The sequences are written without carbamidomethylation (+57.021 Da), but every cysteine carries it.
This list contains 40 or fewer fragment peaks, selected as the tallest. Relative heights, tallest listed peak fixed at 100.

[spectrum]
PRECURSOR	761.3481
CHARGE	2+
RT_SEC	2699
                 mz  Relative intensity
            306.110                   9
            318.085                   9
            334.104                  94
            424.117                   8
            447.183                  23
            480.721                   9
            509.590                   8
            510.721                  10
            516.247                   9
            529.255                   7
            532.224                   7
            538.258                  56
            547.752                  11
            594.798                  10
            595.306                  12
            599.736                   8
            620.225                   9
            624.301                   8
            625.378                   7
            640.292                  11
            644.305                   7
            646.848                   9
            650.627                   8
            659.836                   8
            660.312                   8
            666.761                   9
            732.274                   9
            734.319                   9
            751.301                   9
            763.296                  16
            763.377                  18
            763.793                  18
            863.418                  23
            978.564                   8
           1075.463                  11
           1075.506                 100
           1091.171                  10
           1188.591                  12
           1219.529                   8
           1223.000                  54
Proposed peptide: SDMLPDTPDFLDR (65%) or none of these (35%)
Fragment annotation: y7 at 863.418, y9 at 1075.506, y9²⁺ at 538.258, y10 at 1188.591, y10²⁺ at 594.798, y11²⁺ at 660.312, b3 at 334.104, b4 at 447.183, y8-H2O²⁺ at 480.721, y9-H2O²⁺ at 529.255, a3 at 306.110

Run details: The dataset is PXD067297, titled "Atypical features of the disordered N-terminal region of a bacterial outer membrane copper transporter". The sample was obtained from Caulobacter vibrioides NA1000. Conditions of this sample: strain: NA1000; medium: PYE. Digestion of the proteins employed trypsin. Run on timsTOF Pro.